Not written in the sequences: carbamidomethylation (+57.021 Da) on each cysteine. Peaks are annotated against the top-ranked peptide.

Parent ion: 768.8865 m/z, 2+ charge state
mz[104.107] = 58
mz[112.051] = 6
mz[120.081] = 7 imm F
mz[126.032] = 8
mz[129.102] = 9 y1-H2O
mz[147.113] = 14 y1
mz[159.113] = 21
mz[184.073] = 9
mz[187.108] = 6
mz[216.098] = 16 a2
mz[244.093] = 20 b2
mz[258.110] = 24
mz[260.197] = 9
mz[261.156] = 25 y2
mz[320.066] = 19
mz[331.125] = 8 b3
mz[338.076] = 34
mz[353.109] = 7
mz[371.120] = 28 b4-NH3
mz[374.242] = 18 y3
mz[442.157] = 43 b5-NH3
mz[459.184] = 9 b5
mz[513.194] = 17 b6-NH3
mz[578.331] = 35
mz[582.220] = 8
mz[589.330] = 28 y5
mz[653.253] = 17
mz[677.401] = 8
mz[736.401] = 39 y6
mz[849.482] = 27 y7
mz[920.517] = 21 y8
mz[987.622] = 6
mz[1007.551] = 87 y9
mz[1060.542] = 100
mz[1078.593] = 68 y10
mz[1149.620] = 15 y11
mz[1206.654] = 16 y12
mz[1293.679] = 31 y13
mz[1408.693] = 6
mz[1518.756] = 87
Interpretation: QDSGAASALFSQINK - 99%
Modifications: none | Chemical formula: C65H105N19O24 | Theoretical neutral mass: 1535.7580 Da | Share of listed intensity explained: 54% | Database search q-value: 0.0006 | Precursor neutral mass: 1535.758 Da

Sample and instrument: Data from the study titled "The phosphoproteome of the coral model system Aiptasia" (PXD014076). Sample from Exaiptasia diaphana. Conditions of this sample: material: whole anemones; extract: TiO2 phosphopeptide enrichment after high pH fractionation. For digestion, trypsin was used. Processing: isotope clusters collapsed and converted to charge 1; other peaks left as measured.